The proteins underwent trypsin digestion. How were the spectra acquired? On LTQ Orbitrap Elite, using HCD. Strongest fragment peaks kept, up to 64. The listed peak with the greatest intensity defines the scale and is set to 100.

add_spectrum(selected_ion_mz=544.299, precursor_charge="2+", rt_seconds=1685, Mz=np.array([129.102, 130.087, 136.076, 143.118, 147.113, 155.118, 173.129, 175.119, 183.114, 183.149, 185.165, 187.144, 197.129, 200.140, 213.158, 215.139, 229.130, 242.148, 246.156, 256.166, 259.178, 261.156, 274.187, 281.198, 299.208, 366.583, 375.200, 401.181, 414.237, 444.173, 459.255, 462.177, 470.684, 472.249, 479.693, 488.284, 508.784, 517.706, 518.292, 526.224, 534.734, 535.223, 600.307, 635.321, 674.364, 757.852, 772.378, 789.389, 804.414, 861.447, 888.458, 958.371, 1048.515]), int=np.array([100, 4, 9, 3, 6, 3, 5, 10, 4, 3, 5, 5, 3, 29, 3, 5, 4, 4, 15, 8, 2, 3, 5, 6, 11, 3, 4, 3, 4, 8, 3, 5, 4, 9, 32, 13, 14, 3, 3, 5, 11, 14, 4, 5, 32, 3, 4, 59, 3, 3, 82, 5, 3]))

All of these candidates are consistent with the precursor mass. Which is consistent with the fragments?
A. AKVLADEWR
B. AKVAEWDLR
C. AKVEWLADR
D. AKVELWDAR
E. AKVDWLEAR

AKVDWLEAR, labeled E. Matched b and y ion counts: 6 for A, 6 for B, 6 for C, 7 for D and 11 for E.

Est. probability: 99%
Peak identities:
y1 175.119
b2-NH3 183.114
b2 200.140
y2-NH3 229.130
y2 246.156
b3-H2O 281.198
b3 299.208
y3 375.200
internal-VDW 401.181
b4 414.237
y4 488.284
y8(2+) 508.784
y5 674.364
y6 789.389
y7 888.458